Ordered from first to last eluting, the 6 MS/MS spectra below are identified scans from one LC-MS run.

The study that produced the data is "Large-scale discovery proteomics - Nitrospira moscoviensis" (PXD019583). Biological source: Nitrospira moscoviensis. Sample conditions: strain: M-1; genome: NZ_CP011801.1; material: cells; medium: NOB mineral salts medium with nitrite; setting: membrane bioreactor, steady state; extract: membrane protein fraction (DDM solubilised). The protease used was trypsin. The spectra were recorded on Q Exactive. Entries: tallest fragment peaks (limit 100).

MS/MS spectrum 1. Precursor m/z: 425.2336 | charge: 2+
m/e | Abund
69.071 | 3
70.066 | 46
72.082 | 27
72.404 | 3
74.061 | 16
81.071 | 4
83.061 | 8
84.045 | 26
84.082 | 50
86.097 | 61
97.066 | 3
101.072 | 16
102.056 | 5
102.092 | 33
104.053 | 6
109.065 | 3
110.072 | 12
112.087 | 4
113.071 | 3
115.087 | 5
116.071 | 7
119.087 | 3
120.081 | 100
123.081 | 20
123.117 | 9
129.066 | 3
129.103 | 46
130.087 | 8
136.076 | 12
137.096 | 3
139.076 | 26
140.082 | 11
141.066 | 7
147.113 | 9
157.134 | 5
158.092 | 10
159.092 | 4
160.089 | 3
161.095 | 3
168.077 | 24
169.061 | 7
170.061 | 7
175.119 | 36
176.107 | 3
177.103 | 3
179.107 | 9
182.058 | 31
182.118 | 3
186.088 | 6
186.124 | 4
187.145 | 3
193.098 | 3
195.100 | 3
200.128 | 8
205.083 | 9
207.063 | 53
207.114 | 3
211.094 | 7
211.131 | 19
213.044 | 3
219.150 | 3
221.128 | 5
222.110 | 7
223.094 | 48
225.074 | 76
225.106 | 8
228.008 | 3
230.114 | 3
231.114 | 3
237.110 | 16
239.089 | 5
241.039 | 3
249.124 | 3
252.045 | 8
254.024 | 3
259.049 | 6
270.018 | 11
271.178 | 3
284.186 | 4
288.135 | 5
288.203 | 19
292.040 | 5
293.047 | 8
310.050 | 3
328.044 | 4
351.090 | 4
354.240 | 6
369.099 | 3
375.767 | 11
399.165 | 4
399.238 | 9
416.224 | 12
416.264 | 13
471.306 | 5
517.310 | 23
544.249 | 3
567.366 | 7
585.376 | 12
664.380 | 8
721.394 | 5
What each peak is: 175.119 is y1 +R, 288.203 is y2 +L, 416.264 is y3 +Q, 517.310 is y4 +T, 664.380 is y5 +F, 721.394 is y6 +G, 186.088 is b2 +QG, 271.178 is y2-NH3, 399.238 is y3-NH3, 168.077 is b2-H2O, 169.061 is b2-NH3, 544.249 is b5-H2O, 101.072 is a1, 158.092 is a2, 416.224 is p-H2O++, 74.061 is imm T, 84.045 is imm Q-NH3, 86.097 is imm L/I, 112.087 is imm R-NH3, 120.081 is imm F
Matches: {"QGFTQLR": "99%"}
Mods: none | Elemental formula: C37H60N12O11 | Explained intensity: 32% | Cleavages seen: 6 of 6

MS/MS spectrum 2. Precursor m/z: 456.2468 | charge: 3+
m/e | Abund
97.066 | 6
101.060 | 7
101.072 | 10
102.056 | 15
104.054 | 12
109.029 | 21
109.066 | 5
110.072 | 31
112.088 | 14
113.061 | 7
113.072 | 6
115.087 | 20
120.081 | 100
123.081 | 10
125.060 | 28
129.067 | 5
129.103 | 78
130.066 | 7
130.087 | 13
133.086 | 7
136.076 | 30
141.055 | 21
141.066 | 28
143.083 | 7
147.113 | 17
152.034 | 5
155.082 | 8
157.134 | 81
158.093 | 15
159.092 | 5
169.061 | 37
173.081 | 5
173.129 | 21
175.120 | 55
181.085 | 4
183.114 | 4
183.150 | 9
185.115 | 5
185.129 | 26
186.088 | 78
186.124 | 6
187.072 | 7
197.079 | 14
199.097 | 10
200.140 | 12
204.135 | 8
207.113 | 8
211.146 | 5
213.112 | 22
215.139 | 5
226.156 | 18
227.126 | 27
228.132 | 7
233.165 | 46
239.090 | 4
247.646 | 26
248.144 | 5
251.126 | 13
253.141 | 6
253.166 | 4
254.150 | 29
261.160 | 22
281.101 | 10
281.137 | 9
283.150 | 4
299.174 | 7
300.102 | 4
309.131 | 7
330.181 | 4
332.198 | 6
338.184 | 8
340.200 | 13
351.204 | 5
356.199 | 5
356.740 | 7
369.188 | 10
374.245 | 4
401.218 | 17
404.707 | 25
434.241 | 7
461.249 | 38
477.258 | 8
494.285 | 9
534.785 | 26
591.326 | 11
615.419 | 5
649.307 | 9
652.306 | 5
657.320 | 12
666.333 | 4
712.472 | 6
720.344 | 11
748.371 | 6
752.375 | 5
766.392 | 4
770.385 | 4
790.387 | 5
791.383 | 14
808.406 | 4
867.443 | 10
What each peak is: 175.120 is y1 +R, 494.285 is y3 +YR, 247.646 is y3++, 666.333 is y5 +GD, 369.188 is y6++ +A, 808.406 is y7 +A, 404.707 is y7++, 461.249 is y8++ +L, 534.785 is y9++ +F, 591.326 is y10++ +L, 186.088 is b2 +AN, 299.174 is b3 +L, 477.258 is y3-NH3, 649.307 is y5-NH3, 720.344 is y6-NH3, 791.383 is y7-NH3, 169.061 is b2-NH3, 158.093 is a2, 332.198 is FLA internal, 374.245 is LFL internal, 112.088 is imm R-NH3, 120.081 is imm F, 136.076 is imm Y
Matches: {"ANLFLAAGDYRR": "99%"}
Mods: none | Elemental formula: C61H95N19O17 | Explained intensity: 36% | Cleavages seen: 8 of 11

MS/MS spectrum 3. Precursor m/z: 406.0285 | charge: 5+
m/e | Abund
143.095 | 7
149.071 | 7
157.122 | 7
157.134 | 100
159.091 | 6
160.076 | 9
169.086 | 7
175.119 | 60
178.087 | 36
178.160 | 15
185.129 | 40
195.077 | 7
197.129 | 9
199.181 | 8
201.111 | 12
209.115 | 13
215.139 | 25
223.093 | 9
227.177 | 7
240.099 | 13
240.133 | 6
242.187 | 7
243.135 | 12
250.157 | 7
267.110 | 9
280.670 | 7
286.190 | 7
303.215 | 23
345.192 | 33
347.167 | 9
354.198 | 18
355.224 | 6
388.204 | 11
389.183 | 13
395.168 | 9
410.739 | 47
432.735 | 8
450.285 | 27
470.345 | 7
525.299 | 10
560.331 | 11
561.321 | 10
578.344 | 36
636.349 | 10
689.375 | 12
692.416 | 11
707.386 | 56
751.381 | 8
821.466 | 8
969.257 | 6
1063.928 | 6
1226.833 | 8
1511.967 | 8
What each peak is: 175.119 is y1 +R, 303.215 is y2 +K, 450.285 is y3 +F, 578.344 is y4 +Q, 707.386 is y5 +E, 354.198 is y5++, 185.129 is b2 +AL, 692.416 is b6, 410.739 is b7++ +Q, 286.190 is y2-NH3, 560.331 is y4-H2O, 561.321 is y4-NH3, 689.375 is y5-H2O, 345.192 is y5-H2O++, 157.134 is a2, 199.181 is LL-CO internal, 215.139 is IE-CO internal, 227.177 is LL internal, 242.187 is LK internal, 243.135 is IE internal, 267.110 is EH internal, 395.168 is EHQ internal
Matches: {"ALLKEHQIDSAIEQFKR": "99%"}
Mods: none | Elemental formula: C90H148N26O27 | Explained intensity: 66% | Cleavages seen: 8 of 16

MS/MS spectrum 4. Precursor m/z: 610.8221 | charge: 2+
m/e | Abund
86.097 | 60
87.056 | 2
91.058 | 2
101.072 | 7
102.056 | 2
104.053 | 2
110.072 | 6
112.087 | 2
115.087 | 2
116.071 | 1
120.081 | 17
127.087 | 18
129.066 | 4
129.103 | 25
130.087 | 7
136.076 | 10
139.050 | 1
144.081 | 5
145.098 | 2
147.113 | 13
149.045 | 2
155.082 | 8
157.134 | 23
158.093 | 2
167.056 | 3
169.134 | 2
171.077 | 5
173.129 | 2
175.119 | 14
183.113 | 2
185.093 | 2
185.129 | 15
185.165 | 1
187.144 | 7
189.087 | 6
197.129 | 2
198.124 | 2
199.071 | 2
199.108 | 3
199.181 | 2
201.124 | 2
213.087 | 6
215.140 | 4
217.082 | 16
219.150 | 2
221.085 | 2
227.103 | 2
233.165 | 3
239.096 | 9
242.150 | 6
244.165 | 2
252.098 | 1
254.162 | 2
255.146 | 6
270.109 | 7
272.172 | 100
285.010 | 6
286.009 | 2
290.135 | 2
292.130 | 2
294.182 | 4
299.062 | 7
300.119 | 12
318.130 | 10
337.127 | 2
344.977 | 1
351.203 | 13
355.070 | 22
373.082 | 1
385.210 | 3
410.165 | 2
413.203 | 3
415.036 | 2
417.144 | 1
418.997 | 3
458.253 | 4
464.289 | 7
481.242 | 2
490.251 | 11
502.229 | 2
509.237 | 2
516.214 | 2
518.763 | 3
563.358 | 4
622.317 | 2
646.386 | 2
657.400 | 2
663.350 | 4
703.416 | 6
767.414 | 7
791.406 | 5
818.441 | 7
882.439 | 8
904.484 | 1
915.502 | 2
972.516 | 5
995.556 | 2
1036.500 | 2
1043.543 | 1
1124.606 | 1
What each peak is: 147.113 is y1 +K, 294.182 is y2 +F, 351.203 is y3 +G, 464.289 is y4 +I, 563.358 is y5 +V, 767.414 is y7 +GM[+15.9949], 882.439 is y8 +D, 490.251 is y9++ +P, 518.763 is y10++ +G, 185.129 is b2 +LA, 242.150 is b3 +G, 129.103 is y1-H2O, 130.087 is y1-NH3, 703.416 is y7-CH4SO, 818.441 is y8-CH4SO, 915.502 is y9-CH4SO, 458.253 is y9-CH4SO++, 481.242 is y9-H2O++, 972.516 is y10-CH4SO, 157.134 is a2, 270.109 is GPD internal, 417.144 is PDGM[+15.9949] internal, 516.214 is PDGM[+15.9949]V internal, 86.097 is imm L/I, 104.053 is imm M, 120.081 is imm F
Matches: {"LAGPDGM[+15.9949]VIGFK": "99%"}
Mods: oxidation on M7 | Elemental formula: C55H89N13O16S | Explained intensity: 40% | Cleavages seen: 9 of 11

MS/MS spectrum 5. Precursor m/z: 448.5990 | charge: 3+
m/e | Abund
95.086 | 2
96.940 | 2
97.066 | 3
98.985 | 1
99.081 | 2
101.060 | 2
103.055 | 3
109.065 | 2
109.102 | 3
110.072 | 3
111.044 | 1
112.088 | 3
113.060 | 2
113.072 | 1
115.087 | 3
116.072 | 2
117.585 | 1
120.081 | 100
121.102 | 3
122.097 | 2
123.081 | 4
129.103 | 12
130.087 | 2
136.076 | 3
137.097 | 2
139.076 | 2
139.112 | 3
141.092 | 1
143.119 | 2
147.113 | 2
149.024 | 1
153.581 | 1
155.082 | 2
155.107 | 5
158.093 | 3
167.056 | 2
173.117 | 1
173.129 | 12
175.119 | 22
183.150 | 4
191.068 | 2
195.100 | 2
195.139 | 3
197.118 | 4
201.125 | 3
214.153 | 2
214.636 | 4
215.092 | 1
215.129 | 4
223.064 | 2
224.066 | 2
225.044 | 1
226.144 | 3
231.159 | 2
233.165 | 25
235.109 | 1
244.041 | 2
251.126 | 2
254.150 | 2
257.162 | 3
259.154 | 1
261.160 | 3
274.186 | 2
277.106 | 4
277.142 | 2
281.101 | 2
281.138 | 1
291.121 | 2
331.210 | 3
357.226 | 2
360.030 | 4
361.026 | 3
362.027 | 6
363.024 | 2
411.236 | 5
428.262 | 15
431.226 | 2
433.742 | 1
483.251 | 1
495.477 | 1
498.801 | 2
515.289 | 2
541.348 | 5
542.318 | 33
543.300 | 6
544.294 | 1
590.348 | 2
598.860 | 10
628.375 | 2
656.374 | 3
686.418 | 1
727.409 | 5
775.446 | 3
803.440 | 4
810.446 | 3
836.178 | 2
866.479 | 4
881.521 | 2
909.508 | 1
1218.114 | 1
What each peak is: 175.119 is y1 +R, 274.186 is y2 +V, 331.210 is y3 +G, 428.262 is y4 +P, 214.636 is y4++, 541.348 is y5 +I, 727.409 is y7 +GE, 498.801 is y9++ +LR, 542.318 is y10++ +S, 598.860 is y11++ +L, 261.160 is b2 +FL, 803.440 is b7, 158.093 is y1-NH3, 257.162 is y2-NH3, 411.236 is y4-NH3, 866.479 is y8-NH3, 433.742 is y8-NH3++, 590.348 is y11-NH3++, 233.165 is a2, 775.446 is a7, 155.082 is PG internal, 173.129 is LS-CO internal, 201.125 is LS internal, 254.150 is PGV internal, 357.226 is SLR internal, 112.088 is imm R-NH3, 120.081 is imm F
Matches: {"FLSLRGEIPGVR": "99%"}
Mods: none | Elemental formula: C61H102N18O16 | Explained intensity: 61% | Cleavages seen: 9 of 11

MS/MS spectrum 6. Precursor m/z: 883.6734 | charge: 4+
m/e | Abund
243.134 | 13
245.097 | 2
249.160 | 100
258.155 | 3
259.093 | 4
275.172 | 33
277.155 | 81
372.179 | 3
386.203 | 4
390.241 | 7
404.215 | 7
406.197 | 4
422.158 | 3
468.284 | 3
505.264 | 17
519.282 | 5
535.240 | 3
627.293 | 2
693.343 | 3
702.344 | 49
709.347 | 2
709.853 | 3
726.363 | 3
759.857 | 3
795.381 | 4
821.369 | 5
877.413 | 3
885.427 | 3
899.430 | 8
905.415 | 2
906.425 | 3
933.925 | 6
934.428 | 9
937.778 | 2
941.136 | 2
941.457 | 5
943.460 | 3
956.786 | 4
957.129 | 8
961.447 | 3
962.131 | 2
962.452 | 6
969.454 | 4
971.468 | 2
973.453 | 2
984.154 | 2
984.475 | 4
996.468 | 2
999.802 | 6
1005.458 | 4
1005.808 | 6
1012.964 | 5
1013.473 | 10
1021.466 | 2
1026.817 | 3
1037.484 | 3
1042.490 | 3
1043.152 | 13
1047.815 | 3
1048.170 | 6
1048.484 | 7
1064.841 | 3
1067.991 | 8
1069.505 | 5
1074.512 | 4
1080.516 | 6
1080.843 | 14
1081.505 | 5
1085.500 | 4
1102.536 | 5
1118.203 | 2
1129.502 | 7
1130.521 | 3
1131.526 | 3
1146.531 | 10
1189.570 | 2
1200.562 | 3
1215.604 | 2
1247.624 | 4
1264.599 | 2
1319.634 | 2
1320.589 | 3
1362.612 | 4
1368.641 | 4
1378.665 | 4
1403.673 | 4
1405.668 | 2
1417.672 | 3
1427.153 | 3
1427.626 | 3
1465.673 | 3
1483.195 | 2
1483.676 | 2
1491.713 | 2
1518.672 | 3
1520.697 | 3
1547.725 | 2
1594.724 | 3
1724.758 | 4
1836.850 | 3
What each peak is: 275.172 is y3 +AGK, 404.215 is y4 +E, 505.264 is y5 +T, 821.369 is y8 +SND, 1146.531 is y11 +PVE, 1403.673 is y13 +TR, 702.344 is y13++, 759.857 is y14++ +D, 795.381 is y15++ +A, 905.415 is y17++ +GY, 933.925 is y18++ +G, 969.454 is y19++ +A, 1012.964 is y20++ +S, 1069.505 is y21++ +I, 962.131 is y28+++, 277.155 is b2 +YL, 390.241 is b3 +I, 519.282 is b4 +E, 1247.624 is b11, 971.468 is b27+++, 386.203 is y4-H2O, 1129.502 is y11-NH3, 693.343 is y13-H2O++, 1320.589 is y25-NH3++, 1405.668 is y27-NH3++, 249.160 is a2, 243.134 is IE internal, 258.155 is RT internal, 259.093 is EE internal, 372.179 is IEE internal, 934.428 is y18++ M+1, 1013.473 is y20++ M+1
Matches: {"YLIEEGGIDRTM[+15.9949]ISAGGYADTRPVESNDTEAGK": "99%"}
Mods: oxidation on M12 | Elemental formula: C148H235N41O57S | Explained intensity: 62% | Cleavages seen: 19 of 32